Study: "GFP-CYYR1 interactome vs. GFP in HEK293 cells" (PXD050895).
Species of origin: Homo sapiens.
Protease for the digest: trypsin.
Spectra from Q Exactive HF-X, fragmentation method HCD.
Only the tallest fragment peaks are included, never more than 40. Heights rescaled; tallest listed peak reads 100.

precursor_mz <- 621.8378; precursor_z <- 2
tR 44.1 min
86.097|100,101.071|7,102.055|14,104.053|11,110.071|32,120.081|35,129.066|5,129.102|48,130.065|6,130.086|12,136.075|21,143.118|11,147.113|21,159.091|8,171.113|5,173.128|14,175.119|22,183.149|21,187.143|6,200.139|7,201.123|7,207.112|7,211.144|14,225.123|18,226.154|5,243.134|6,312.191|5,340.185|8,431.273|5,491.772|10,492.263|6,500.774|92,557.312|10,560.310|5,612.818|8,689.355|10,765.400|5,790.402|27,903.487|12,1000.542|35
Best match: [Acetyl]-SLPLTEEQRK
Reliability: confident, 99%
PTMs: acetylation on the N-terminus
Elemental formula: C53H91N15O19
Share of listed intensity explained: 69%
Backbone bonds with an ion: 8 of 9
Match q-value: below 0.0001
Neutral mass: 1241.661 Da
Identified fragments:
  86.097 immonium L/I
  500.774 y8²⁺
  129.102 y1-H2O
  1000.542 y8
  790.402 y6
  183.149 internal-LP-CO
  147.113 y1
  225.123 b2-H2O
  102.055 a1
  211.144 internal-LP
  130.086 y1-NH3
  903.487 y7
  491.772 y8-H2O²⁺
  689.355 y5
  557.312 y9²⁺
  340.185 b3
  101.071 immonium Q
  243.134 b2
  492.263 y8-NH3²⁺
  312.191 a3
  431.273 y3
  560.310 y4